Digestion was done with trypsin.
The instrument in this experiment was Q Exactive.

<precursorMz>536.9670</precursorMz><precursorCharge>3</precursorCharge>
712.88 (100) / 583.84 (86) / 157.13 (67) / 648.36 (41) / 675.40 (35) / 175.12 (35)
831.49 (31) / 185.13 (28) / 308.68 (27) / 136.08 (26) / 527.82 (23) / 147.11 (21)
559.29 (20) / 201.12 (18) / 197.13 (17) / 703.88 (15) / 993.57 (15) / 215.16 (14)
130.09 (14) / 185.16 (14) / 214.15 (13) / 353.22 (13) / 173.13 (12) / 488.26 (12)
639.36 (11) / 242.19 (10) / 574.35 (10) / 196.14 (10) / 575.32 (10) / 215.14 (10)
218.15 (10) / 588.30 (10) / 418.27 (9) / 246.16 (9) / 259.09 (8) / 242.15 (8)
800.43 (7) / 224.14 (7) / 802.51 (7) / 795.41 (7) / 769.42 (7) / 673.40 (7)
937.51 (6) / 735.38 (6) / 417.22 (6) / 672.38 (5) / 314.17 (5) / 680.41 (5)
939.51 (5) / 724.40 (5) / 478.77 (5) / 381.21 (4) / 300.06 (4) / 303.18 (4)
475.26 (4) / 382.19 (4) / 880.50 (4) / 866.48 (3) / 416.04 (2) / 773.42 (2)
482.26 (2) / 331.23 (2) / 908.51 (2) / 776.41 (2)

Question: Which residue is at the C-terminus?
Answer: That is arginine (R).

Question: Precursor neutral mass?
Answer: It comes to 1607.879 Da, via (m/z − 1.00728) × 3.

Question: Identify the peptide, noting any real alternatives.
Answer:
1. ALEEPIRQIAANAGR (0.99)

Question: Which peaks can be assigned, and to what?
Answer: {"175.12": "y1 +R", "303.18": "y3 +AG", "417.22": "y4 +N", "488.26": "y5 +A", "559.29": "y6 +A", "672.38": "y7 +I", "800.43": "y8 +Q", "478.77": "y9^2 +R", "583.84": "y11^2 +PI", "648.36": "y12^2 +E", "712.88": "y13^2 +E", "769.42": "y14^2 +L", "185.13": "b2 +AL", "314.17": "b3 +E", "937.51": "b8", "939.51": "y9-NH3", "575.32": "y11-NH3^2", "639.36": "y12-H2O^2", "703.88": "y13-H2O^2", "157.13": "a2", "214.15": "internal QI-CO", "242.15": "internal QI", "259.09": "internal EE"}

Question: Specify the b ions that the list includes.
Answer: b2, b3 and b8.